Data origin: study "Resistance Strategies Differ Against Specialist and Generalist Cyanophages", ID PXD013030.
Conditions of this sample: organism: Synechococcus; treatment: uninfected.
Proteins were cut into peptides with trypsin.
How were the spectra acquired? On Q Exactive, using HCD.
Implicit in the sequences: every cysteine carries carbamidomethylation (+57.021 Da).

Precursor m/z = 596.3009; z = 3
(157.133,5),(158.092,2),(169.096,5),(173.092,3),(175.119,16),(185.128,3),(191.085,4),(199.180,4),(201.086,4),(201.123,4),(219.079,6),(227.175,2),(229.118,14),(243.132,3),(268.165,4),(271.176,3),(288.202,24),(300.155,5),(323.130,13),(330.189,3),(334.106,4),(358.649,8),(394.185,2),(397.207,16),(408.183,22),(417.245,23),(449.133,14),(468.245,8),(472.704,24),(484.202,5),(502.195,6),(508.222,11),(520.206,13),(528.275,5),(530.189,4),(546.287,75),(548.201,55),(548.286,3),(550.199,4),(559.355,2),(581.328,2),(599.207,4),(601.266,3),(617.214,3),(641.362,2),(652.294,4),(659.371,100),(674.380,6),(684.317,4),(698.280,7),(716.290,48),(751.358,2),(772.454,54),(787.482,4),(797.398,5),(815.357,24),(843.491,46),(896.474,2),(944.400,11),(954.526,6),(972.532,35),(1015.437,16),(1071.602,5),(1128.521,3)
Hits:
1. M(+15.99)ADDVPAVEALLEELR (confident)
Formula: C76H127N19O28S | Theoretical neutral mass: 1785.8819 Da | Intensity explained: 85% | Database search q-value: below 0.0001
Peak assignments:
y1	175.119
y2	288.202
y3	417.245
y4	546.287
y5	659.371
y5^2	330.189
y6	772.454
y7	843.491
y8	972.532
y9	1071.602
b2	219.079
b3	334.106
b4	449.133
b5	548.201
b7	716.290
b8	815.357
b9	944.400
b10	1015.437
b11	1128.521
y1-NH3	158.092
y2-NH3	271.176
y4-H2O	528.275
y5-H2O	641.362
y8-H2O	954.526
b5-CH4SO	484.202
b5-H2O	530.189
b7-CH4SO	652.294
b7-H2O	698.280
b8-CH4SO	751.358
a2	191.085
a5	520.206
int(AL-CO)	157.133
int(PA)	169.096
int(EA-CO)	173.092
int(AL)	185.128
int(LL-CO)	199.180
int(EA)	201.086
int(VE-CO)	201.123
int(LL)	227.175
int(VE)	229.118
int(LE)	243.132
int(VPA)	268.165
int(AVE)	300.155
int(PAVE)	397.207
int(PAVEA)	468.245
int(PAVEAL)	581.328